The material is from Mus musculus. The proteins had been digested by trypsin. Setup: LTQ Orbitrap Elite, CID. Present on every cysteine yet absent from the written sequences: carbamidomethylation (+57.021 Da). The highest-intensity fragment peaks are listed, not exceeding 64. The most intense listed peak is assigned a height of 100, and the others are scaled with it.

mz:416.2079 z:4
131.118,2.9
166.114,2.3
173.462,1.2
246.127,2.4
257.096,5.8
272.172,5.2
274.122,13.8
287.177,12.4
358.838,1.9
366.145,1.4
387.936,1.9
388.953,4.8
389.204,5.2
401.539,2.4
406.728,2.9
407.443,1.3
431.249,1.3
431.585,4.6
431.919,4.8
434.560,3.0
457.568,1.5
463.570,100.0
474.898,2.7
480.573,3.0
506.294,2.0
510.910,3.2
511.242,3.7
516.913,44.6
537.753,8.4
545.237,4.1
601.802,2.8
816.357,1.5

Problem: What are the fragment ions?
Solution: y2^2 +RR = 166.114, y4^2 +IE = 287.177, y8^2 = 537.753, y8^3 = 358.838, y9^2 +K = 601.802, y9^3 = 401.539, y10^3 +V = 434.560, y11^3 +S = 463.570, y12^3 +C = 516.913, y12^4 = 387.936, b2 +LC = 274.122, b9^2 = 545.237, a2 = 246.127

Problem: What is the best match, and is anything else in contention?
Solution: LCSVKPCEDIERR - 99%